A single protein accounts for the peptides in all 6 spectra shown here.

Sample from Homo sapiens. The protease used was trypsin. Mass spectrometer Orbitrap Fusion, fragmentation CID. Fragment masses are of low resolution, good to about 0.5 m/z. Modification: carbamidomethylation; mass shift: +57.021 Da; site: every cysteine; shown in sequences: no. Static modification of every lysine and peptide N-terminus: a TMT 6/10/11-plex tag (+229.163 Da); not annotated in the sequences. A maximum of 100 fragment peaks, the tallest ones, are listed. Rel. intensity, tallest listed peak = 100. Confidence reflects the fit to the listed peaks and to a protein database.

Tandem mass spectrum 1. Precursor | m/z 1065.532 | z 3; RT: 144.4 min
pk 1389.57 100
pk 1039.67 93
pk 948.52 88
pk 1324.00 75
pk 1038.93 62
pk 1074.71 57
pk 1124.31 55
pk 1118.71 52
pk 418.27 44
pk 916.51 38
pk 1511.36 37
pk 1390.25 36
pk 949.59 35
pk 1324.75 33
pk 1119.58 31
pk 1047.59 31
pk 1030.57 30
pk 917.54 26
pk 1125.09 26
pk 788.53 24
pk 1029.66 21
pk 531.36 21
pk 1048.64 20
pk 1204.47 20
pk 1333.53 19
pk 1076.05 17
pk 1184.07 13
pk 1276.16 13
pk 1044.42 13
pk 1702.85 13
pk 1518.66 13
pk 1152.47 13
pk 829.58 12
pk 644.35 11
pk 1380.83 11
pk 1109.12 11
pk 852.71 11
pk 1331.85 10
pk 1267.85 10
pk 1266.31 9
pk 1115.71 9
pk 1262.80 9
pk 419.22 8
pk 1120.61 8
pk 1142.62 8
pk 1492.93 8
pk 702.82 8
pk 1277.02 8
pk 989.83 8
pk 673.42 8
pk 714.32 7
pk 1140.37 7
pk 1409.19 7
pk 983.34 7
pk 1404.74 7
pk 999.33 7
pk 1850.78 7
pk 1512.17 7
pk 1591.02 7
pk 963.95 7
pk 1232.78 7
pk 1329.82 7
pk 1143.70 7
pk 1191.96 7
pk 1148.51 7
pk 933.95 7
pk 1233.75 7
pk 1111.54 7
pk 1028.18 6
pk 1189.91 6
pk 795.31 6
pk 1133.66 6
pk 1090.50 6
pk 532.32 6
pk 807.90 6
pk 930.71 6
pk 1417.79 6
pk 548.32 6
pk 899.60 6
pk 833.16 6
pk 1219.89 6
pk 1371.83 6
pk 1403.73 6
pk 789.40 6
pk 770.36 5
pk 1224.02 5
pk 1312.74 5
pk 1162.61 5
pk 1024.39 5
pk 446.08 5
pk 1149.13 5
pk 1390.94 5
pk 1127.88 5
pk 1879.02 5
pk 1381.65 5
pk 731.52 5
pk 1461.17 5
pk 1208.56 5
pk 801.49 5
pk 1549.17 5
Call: ISGNLDSPEGGFDAIM[Oxidation]QVAVCGSLIGWR
Reliability: 99%
Matched peaks:
- b25^2+, 1389.57
- y8, 948.52
- b24-18^2+, 1324.00
- b18^2+, 1038.93
- b19^2+, 1074.71
- b20^2+, 1124.31
- y10, 1118.71
- y3, 418.27
- b7, 916.51
- y8 M+1, 949.59
- y10 M+1, 1119.58
- y9, 1047.59
- b7 M+1, 917.54
- y7, 788.53
- y9-18, 1029.66
- y4, 531.36
- y9 M+1, 1048.64
- b21^2+, 1204.47
- b23^2+, 1276.16
- b15, 1702.85
- b13, 1518.66
- b6, 829.58
- y5, 644.35
- y3 M+1, 419.22
- b9, 1142.62
- y13, 1492.93
- y12^2+, 673.42
- b9 M+1, 1143.70
- y4 M+1, 532.32
- b7-17, 899.60
- b12, 1403.73
- y7 M+1, 789.40
- y6, 731.52
- a6, 801.49

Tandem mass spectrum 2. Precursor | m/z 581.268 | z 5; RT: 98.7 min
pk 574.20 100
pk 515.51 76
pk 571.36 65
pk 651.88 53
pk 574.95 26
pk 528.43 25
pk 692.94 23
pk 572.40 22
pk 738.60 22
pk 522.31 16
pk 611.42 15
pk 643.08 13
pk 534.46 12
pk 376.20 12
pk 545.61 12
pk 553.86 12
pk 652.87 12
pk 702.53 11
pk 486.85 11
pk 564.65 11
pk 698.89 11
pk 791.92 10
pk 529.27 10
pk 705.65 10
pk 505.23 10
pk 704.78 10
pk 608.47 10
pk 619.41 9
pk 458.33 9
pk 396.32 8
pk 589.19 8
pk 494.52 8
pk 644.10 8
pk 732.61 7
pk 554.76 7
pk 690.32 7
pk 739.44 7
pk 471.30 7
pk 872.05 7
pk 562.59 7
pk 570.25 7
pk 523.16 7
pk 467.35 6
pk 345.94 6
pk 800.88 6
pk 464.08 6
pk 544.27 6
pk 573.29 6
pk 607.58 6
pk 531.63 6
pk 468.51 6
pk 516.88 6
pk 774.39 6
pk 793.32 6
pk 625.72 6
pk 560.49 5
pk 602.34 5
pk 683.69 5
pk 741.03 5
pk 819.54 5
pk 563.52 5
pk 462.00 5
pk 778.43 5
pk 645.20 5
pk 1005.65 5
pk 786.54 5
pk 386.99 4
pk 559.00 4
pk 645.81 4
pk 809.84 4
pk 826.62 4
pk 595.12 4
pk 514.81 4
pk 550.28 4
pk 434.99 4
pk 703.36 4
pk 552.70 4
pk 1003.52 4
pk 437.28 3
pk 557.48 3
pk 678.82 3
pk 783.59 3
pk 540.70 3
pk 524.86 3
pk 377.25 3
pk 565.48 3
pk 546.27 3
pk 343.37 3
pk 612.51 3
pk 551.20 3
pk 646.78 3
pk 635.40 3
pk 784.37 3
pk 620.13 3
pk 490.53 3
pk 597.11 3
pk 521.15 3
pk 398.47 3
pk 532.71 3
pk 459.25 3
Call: FQGQTCEMCQTCLGVCAEHK
Reliability: 98%
Matched peaks:
- y7^2+, 515.51
- y9^2+, 651.88
- y16^3+, 738.60
- y1, 376.20
- y10^2+, 702.53
- y6^2+, 486.85
- y12^3+, 564.65
- b11-18^2+, 791.92
- b2, 505.23
- y15^3+, 704.78
- y13^3+, 608.47
- b4, 690.32

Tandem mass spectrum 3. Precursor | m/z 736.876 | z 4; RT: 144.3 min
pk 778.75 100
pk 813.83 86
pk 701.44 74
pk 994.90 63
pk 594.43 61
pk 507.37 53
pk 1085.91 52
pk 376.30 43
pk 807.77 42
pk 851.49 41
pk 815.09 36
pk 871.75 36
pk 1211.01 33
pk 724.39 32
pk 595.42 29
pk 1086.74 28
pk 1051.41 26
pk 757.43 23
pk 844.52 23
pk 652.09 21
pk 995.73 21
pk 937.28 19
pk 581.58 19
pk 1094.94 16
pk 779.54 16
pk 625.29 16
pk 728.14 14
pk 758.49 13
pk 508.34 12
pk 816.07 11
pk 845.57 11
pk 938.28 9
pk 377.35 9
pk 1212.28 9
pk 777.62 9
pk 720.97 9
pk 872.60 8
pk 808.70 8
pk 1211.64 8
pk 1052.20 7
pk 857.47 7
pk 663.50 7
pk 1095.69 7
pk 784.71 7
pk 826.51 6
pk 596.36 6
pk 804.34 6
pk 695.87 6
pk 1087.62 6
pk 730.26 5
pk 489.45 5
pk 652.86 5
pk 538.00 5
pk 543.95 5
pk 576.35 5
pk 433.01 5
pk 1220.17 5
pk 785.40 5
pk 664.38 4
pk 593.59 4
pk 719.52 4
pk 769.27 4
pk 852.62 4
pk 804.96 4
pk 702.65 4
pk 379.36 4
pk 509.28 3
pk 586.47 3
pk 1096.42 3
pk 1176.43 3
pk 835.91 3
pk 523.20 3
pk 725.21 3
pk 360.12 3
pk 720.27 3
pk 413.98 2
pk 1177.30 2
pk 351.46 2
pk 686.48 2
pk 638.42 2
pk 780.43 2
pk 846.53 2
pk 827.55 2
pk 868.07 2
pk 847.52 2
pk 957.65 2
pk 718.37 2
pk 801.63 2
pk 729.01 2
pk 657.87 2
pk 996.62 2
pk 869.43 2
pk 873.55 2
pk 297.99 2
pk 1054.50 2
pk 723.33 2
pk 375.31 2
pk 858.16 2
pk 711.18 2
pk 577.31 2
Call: RAEDYPIDLYYLMDLSYSMK
Reliability: 99%
Matched peaks:
- b4, 701.44
- b14^2+, 994.90
- y3, 594.43
- y2, 507.37
- y1, 376.30
- b11^2+, 815.09
- b12^2+, 871.75
- b10-18^2+, 724.39
- b15^2+, 1051.41
- y4, 757.43
- y5, 844.52
- b9^2+, 652.09
- b13^2+, 937.28
- b16^2+, 1094.94
- y4 M+1, 758.49
- y2 M+1, 508.34
- y5 M+1, 845.57
- y1 M+1, 377.35
- y5-18, 826.51
- y3-18, 576.35
- b3, 586.47
- y6, 957.65
- y3-18 M+1, 577.31

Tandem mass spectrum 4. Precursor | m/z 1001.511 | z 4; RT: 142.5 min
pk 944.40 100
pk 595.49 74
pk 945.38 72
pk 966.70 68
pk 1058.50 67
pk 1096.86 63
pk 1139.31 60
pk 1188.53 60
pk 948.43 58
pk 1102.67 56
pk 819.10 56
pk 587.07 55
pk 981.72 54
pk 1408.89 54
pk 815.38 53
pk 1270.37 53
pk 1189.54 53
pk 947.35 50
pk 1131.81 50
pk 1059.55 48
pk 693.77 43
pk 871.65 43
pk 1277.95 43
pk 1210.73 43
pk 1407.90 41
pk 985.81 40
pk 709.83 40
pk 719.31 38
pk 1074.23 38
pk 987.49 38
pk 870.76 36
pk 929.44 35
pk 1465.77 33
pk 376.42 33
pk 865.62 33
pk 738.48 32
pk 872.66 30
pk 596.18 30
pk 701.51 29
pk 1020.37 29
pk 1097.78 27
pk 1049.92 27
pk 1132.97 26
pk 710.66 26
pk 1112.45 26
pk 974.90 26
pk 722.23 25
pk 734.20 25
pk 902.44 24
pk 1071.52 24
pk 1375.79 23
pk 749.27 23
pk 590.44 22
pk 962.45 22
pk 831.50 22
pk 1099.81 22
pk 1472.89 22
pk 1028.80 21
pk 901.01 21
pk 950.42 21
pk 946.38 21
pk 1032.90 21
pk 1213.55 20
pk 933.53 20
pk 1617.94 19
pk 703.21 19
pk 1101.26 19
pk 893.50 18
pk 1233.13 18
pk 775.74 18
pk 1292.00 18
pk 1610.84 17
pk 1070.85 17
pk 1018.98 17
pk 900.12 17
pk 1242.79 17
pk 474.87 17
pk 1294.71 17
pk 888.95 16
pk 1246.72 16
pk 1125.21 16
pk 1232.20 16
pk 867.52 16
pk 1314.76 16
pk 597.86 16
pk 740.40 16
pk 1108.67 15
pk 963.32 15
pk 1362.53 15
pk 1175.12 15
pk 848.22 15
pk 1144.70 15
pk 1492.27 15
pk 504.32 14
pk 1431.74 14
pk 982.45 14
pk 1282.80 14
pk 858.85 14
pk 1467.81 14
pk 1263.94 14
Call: RAEDYPIDLYYLM[Oxidation]DLSYSMKDDLENVK
Reliability: 95%
Matched peaks:
- b8^2+, 595.49
- y14^2+ or b22^3+, 1058.50
- y16^2+, 1188.53
- b16^2+, 1102.67
- y10^2+, 819.10
- b20^3+, 981.72
- y15^2+, 1131.81
- b12^2+, 871.65
- y19^2+, 1407.90
- b10, 1465.77
- y1, 376.42
- y5, 831.50
- b11-18, 1610.84
- b17-18^2+, 1175.12

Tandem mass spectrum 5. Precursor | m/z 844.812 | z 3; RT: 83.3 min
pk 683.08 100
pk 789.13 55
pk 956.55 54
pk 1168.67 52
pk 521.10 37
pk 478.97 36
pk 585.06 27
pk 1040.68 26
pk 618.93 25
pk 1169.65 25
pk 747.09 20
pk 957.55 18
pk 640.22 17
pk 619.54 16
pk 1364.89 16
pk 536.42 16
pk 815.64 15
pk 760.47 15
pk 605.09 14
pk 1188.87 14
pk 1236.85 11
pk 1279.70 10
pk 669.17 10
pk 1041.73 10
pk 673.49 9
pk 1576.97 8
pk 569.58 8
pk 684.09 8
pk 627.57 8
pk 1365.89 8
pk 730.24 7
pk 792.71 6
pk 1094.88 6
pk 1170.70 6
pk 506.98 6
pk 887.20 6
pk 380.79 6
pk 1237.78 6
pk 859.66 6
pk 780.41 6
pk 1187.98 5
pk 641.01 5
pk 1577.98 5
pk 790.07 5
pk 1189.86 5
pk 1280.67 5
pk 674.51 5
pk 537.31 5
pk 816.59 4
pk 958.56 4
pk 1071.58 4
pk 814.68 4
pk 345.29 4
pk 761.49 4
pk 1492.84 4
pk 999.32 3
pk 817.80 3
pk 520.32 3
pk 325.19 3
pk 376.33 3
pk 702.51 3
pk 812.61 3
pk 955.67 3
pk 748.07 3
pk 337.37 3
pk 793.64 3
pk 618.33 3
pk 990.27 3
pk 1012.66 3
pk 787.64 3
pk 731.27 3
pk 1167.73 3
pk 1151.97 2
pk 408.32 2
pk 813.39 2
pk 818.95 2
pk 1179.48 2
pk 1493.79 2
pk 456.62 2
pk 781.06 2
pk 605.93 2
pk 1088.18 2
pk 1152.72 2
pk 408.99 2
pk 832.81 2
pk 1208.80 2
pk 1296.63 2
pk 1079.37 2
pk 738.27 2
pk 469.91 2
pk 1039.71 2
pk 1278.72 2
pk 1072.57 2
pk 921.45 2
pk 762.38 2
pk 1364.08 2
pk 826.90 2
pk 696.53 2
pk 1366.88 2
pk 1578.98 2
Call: DKLPQPVQPDPVSHCK
Reliability: 99%
Matched peaks:
- b8^2+, 683.08
- b10^2+, 789.13
- y6, 956.55
- y8, 1168.67
- b5^2+, 521.10
- y6^2+, 478.97
- y8^2+, 585.06
- b5, 1040.68
- b7^2+, 618.93
- y8 M+1, 1169.65
- y11^2+, 747.09
- y6 M+1, 957.55
- b8, 1364.89
- y2, 536.42
- b3, 815.64
- y4, 760.47
- b7, 1236.85
- y9-17, 1279.70
- b5 M+1, 1041.73
- y3, 673.49
- b10, 1576.97
- b8 M+1, 1365.89
- y15^2+, 1094.88
- b12^2+, 887.20
- y4^2+, 380.79
- b7 M+1, 1237.78
- b10 M+1, 1577.98
- y9-17 M+1, 1280.67
- y2 M+1, 537.31
- b3 M+1, 816.59
- y7, 1071.58
- b1, 345.29
- y4 M+1, 761.49
- y11, 1492.84
- b14^2+, 999.32
- y1, 376.33
- b2, 702.51
- y3^2+, 337.37
- a3, 787.64
- b3^2+, 408.32
- y11 M+1, 1493.79
- y7 M+1, 1072.57

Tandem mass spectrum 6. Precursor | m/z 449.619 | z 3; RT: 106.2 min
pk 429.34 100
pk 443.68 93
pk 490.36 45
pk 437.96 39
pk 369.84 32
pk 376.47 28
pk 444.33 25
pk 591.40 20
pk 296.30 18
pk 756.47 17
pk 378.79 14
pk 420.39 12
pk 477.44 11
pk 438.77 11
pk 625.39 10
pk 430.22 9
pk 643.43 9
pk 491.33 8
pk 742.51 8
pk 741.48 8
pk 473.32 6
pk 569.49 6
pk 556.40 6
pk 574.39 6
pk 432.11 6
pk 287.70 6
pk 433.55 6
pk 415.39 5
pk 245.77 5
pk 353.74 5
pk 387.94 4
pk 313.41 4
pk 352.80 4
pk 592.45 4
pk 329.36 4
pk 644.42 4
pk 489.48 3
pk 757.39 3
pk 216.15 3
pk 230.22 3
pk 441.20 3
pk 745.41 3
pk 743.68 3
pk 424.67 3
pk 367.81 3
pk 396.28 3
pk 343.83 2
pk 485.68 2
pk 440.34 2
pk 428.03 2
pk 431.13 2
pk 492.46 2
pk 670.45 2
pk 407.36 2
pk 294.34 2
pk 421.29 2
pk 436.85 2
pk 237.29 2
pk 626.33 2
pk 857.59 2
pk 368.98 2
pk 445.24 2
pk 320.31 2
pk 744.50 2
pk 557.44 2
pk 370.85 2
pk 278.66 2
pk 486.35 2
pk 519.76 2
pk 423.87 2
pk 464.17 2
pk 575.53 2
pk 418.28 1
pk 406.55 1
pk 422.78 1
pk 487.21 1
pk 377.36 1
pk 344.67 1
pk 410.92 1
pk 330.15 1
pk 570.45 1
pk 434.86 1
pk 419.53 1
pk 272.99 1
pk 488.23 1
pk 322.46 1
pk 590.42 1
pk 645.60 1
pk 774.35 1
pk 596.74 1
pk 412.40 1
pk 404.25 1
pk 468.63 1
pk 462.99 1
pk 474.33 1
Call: NVLSLTNK
Reliability: 99%
Matched peaks:
- b6^2+, 429.34
- precursor-18^3+, 443.68
- y2, 490.36
- b5-18^2+, 369.84
- y1, 376.47
- y3, 591.40
- y3^2+, 296.30
- b5, 756.47
- b5^2+, 378.79
- b6-18^2+, 420.39
- b7-18^2+, 477.44
- b4-18, 625.39
- b4, 643.43
- y2 M+1, 491.33
- y2-17, 473.32
- b3, 556.40
- y3-17, 574.39
- a2, 415.39
- y4^2+, 352.80
- y3 M+1, 592.45
- b4 M+1, 644.42
- b5 M+1, 757.39
- y5^2+, 396.28
- b4-18 M+1, 626.33
- b3 M+1, 557.44
- y3-17 M+1, 575.53
- y1 M+1, 377.36
- y2-17 M+1, 474.33

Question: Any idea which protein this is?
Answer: Integrin beta-1 (ITGB1, P05556).

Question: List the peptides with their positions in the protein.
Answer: RAEDYPIDLYYLMDLSYSMK (137-156), RAEDYPIDLYYLMDLSYSMKDDLENVK (137-163), NVLSLTNK (221-228), ISGNLDSPEGGFDAIMQVAVCGSLIGWR (241-268), FQGQTCEMCQTCLGVCAEHK (625-644), DKLPQPVQPDPVSHCK (677-692).

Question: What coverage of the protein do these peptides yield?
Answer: A total of 99 of 798 residues (12%).